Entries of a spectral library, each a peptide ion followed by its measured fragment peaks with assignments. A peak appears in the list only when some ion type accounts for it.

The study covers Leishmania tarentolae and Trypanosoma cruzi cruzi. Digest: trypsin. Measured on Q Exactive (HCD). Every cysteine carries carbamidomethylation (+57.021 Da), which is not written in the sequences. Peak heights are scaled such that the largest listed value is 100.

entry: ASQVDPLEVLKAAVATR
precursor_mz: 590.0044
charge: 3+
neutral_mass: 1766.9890
masses: [131.082, 141.066, 158.093, 159.077, 175.119, 183.149, 185.092, 198.087, 200.140, 211.144, 213.087, 216.098, 228.134, 242.186, 269.125, 276.166, 287.135, 312.156, 326.170, 340.187, 342.200, 343.162, 347.204, 358.209, 386.204, 439.256, 446.272, 455.214, 517.309, 529.321, 552.338, 585.868, 588.347, 634.391, 653.351, 691.904, 692.406, 716.443, 741.438, 796.957, 829.526, 928.595, 1057.637, 1170.729, 1267.773]
heights: [40.9, 24.8, 12.8, 41.3, 23.4, 29.1, 10.6, 14.7, 28.6, 24.7, 14.1, 51.4, 8.7, 6.5, 48.6, 8.0, 40.9, 8.1, 14.8, 47.7, 6.3, 9.4, 17.0, 7.6, 11.5, 34.9, 24.7, 37.3, 41.6, 11.9, 10.4, 10.7, 100.0, 79.6, 8.2, 37.1, 39.4, 76.3, 25.7, 14.0, 73.1, 50.4, 39.9, 11.9, 17.4]
ion: ["a(2)", "b(2)-H2O", "y(1)-NH3", "b(2)", "y(1)", "internal PL-CO", "internal DP-CO", "internal SQ-H2O", "internal KA", "internal PL", "internal DP", "internal SQ", "internal QV", "internal LK", "b(3)-H2O", "y(2)", "b(3)", "internal VDP", "internal DPL", "internal PLE", "internal LEV", "internal QVD", "y(3)", "a(4)", "b(4)", "internal PLEV", "y(4)", "internal DPLE", "y(5)", "y(10)(2+)", "internal PLEVL", "y(11)(2+)", "y(6)", "y(12)(2+)", "b(13)-NH3(2+)", "y(13)(2+)", "y(13)(2+) iso1", "y(7)", "y(14)(2+)", "y(15)-NH3(2+)", "y(8)", "y(9)", "y(10)", "y(11)", "y(12)"]
P(correct): 99%

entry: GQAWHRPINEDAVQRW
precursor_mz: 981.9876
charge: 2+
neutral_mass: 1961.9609
masses: [159.092, 186.087, 205.097, 257.125, 344.171, 361.197, 455.271, 472.226, 489.258, 552.265, 580.265, 588.320, 659.363, 719.336, 736.366, 774.387, 879.947, 880.448, 880.931, 973.483, 1189.581, 1210.587, 1227.611, 1287.597, 1304.615, 1366.683, 1474.703, 1475.713, 1503.733]
heights: [2.4, 10.0, 2.5, 12.2, 4.7, 4.9, 2.4, 4.2, 5.1, 5.7, 6.0, 4.2, 100.0, 12.6, 21.4, 14.4, 7.2, 9.4, 3.4, 18.9, 11.9, 2.8, 37.0, 4.8, 75.7, 7.3, 6.2, 6.2, 6.4]
ion: ["imm W", "b(2)", "y(1)", "b(3)", "y(2)-NH3", "y(2)", "internal AVQR", "y(3)-NH3", "y(3)", "a(5)", "b(5)", "y(4)", "y(5)", "b(6)-NH3", "b(6)", "y(6)", "b(15)(2+)", "y(14)-H2O(2+)", "y(14)-NH3(2+)", "precursor-NH3(2+)", "b(10)", "y(10)-NH3", "y(10)", "b(11)-NH3", "b(11)", "y(11)-NH3", "b(13)", "b(13) iso1", "y(12)-NH3"]
P(correct): 99%